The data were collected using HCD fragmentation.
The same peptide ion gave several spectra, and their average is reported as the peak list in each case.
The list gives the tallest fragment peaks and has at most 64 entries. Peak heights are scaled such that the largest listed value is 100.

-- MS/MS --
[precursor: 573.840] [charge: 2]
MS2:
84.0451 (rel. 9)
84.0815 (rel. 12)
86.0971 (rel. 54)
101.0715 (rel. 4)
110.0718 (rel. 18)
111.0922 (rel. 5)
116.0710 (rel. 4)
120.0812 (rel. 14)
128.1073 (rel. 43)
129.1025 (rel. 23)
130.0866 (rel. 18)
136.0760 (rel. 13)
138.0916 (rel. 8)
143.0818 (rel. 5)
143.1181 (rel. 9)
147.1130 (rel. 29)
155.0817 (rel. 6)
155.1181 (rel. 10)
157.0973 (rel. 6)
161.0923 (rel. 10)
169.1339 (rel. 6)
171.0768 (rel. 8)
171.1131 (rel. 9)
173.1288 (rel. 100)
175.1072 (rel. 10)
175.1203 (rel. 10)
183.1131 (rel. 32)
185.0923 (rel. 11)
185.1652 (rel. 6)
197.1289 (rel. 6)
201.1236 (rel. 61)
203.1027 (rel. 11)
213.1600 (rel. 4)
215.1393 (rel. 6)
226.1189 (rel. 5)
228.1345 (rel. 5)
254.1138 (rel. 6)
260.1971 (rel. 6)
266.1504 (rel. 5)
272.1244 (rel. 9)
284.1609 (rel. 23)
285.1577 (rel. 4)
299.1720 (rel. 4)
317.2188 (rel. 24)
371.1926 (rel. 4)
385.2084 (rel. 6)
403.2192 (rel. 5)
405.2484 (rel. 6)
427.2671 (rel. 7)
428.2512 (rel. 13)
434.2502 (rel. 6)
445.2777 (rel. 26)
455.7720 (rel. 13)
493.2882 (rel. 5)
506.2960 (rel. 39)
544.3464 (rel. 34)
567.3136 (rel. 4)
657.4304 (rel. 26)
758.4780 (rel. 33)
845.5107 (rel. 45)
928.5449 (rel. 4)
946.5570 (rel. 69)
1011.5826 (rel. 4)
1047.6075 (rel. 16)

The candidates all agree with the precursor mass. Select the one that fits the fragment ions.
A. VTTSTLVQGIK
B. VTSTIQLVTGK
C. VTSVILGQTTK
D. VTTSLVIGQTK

Candidate A. Matched fragment ions of the b and y series: 11 for A, 5 for B, 4 for C and 6 for D.

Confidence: very high
Labelled peaks: {"y1": 147.1130, "y2": 260.1971, "y3": 317.2188, "y4": 445.2777, "y5": 544.3464, "y6": 657.4304, "y7": 758.4780, "y8": 845.5107, "y9": 946.5570, "y10": 1047.6075, "b2": 201.1236, "y1-H2O": 129.1025, "y1-NH3": 130.0866, "y4-H2O": 427.2671, "y4-NH3": 428.2512, "y9-H2O": 928.5449, "b2-H2O": 183.1131, "b3-H2O": 284.1609, "b4-H2O": 371.1926, "a2": 173.1288, "int. GI-CO": 143.1181, "int. GI": 171.1131, "int. TT-CO": 175.1072, "int. TT-H2O": 185.0923, "int. LV-CO": 185.1652, "int. TL-H2O": 197.1289, "int. TT": 203.1027, "int. LV": 213.1600, "int. TL": 215.1393, "int. VQ": 228.1345, "int. VQG": 285.1577, "int. QGI": 299.1720, "int. TSTL": 403.2192, "Imm-Q-NH3": 84.0451, "Imm-K-NH3": 84.0815, "Imm-L/I": 86.0971, "Imm-Q": 101.0715}